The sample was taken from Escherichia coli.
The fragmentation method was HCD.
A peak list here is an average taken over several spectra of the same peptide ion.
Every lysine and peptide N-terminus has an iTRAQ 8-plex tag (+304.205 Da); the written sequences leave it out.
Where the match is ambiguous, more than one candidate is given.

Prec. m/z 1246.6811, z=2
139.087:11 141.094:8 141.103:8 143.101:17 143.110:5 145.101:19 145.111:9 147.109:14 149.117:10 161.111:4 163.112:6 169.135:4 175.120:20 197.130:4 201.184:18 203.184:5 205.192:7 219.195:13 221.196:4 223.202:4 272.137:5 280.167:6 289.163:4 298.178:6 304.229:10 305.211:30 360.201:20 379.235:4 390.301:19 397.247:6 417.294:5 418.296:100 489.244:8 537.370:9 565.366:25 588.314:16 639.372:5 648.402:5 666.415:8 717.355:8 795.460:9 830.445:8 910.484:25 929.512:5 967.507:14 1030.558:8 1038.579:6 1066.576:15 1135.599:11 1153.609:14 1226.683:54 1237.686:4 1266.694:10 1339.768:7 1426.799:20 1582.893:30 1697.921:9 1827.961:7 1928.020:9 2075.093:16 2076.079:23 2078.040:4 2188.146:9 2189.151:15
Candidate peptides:
1. IFTEDGVSIPVTVIEVEANR, probability 0.99
Modified residues: only the fixed ones
Elemental formula: C104[13C]7H182N27[15N]O36
Monoisotopic mass: 2491.3477 Da
Share of listed intensity explained: 74%
Bond coverage: 18 of 19
Species: Escherichia coli
Residues whose order the peaks leave open: P10-V11
Matched peaks: y1 = 175.120 | y2 = 289.163 | y3 = 360.201 | y4 = 489.244 | y5 = 588.314 | y6 = 717.355 | y7 = 830.445 | y8 = 929.512 | y9 = 1030.558 | y11 = 1226.683 | y12 = 1339.768 | y13 = 1426.799 | y15 = 1582.893 | y16 = 1697.921 | y18 = 1928.020 | y19 = 2075.093 | b1 = 418.296 | b2 = 565.366 | b3 = 666.415 | b4 = 795.460 | b5 = 910.484 | b6 = 967.507 | b7 = 1066.576 | b8 = 1153.609 | b9 = 1266.694 | y2-NH3 = 272.137 | b3-H2O = 648.402 | b8-H2O = 1135.599 | a1 = 390.301 | a2 = 537.370 | a7 = 1038.579 | parent-H2O 2+ = 1237.686 | internal PV-CO = 169.135 | internal PV = 197.130 | internal SIP-H2O = 280.167 | internal SIP = 298.178 | internal VSIP = 397.247 | internal PVTVIE = 639.372 | intact tag = 305.211 | y19 iso1 = 2076.079